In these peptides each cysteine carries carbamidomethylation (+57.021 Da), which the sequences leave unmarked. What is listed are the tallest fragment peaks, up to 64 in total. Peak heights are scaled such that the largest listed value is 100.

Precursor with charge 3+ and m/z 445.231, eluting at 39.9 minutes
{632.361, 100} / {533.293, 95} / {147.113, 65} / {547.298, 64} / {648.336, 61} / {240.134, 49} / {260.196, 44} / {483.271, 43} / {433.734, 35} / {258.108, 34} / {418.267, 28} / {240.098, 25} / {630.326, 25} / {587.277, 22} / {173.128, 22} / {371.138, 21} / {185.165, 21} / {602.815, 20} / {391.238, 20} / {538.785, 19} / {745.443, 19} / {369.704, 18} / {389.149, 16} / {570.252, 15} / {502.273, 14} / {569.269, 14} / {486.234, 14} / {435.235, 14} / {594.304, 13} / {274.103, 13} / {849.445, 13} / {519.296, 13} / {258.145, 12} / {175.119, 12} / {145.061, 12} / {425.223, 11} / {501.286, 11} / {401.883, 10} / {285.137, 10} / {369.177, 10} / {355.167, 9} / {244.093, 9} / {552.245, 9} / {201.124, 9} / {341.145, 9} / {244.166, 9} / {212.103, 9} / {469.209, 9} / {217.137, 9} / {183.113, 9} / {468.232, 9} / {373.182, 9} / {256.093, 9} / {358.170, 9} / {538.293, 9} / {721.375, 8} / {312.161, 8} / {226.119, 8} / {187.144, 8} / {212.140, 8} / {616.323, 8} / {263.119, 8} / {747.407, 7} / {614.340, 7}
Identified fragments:
| m/z | ion |
|---|---|
| 147.113 | y_1 +K |
| 260.196 | y_2 +L |
| 391.238 | y_3 +M |
| 519.296 | y_4 +Q |
| 648.336 | y_5 +E |
| 747.407 | y_6 +V |
| 358.170 | b_3 +NDK |
| 486.234 | b_4 +Q |
| 587.277 | b_5 +T |
| 501.286 | y_4-18 |
| 502.273 | y_4-17 |
| 630.326 | y_5-18 |
| 341.145 | b_3-17 |
| 469.209 | b_4-17 |
| 569.269 | b_5-18 |
| 570.252 | b_5-17 |
| 285.137 | b_5-18(2+) |
| 371.138 | internal-EQM-18 |
| 389.149 | internal-EQM |
Top candidate: NDKQTVEQMLK - 0.99
Chemical formula: C55H96N16O20S
Theoretical neutral mass: 1332.6708 Da
Matched intensity: 31%
Bond coverage: 8 of 10
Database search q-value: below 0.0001
Source protein: Elongation factor Ts (tsf, Q1LNF7)
Position in protein: 243-253
Precursor neutral mass: 1332.671 Da
Residues whose order the peaks leave open: N1-K3

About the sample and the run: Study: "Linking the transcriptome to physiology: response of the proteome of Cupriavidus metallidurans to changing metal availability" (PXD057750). Organism(s): Cupriavidus metallidurans CH34. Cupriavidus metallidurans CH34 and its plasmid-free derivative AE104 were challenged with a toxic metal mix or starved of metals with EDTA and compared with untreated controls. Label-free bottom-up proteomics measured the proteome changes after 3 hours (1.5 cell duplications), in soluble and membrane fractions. Sample details: medium: Tris-buffered mineral salt medium with sodium gluconate. Digested with trypsin. Fragmentation by HCD; spectra measured on Orbitrap Exploris 480.